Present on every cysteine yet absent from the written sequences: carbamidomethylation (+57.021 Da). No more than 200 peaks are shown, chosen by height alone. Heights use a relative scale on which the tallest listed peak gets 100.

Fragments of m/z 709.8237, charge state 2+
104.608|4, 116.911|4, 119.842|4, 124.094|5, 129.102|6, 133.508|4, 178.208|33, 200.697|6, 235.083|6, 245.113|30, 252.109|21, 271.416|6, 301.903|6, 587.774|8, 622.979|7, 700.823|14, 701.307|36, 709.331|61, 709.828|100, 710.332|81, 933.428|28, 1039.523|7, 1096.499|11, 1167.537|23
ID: NHAGGQRPDPGSPE [0.90]
Modified residues: none
Formula: C57H87N21O22
Calculated mass: 1417.6335 Da
Residues whose order the peaks leave open: N1-H2, G4-D9, P10-S12, P13-E14
Marked peaks:
mz,ion
245.113,y2
1096.499,y11
1167.537,y12
252.109,b2
933.428,b9
587.774,b12^2
235.083,b2-17
700.823,precursor-18^2
701.307,precursor-17^2
709.828,precursor^2
710.332,precursor^2 M+1

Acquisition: Recorded for this sample: run type: standard; material: synthetic tryptic peptide pool. Mass spectrometer Orbitrap Fusion ETD, fragmentation HCD. Sample: chemically synthesised peptides.